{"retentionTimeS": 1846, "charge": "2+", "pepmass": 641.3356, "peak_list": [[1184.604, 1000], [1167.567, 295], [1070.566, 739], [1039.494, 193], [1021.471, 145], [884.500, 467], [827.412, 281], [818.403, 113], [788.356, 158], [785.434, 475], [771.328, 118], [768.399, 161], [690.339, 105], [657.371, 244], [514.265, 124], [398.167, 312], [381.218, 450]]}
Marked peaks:
- y5, 657.371
- y6, 785.434
- y7, 884.500
- y9, 1070.566
- y10, 1184.604
- b4, 398.167
- b7, 788.356
- y6-17, 768.399
- y10-17, 1167.567
- b7-17, 771.328
- b9-17, 1021.471
Candidate sequences:
* PNGEVQYLHPK - 0.99
Mods: none; Elemental formula: C58H88N16O17; Error: +4.1 ppm; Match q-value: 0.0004; Observed mass: 1280.657 Da; Order not shown by the fragments: G3-E4, L8-K11

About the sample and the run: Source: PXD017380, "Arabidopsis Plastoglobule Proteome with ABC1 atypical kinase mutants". organism=Arabidopsis thaliana. The sample: strain: Col-0; time: 2.5 weeks growth; medium: soil, 16 hour photoperiod. The enzyme used for digestion was trypsin. Spectrometer: Q Exactive.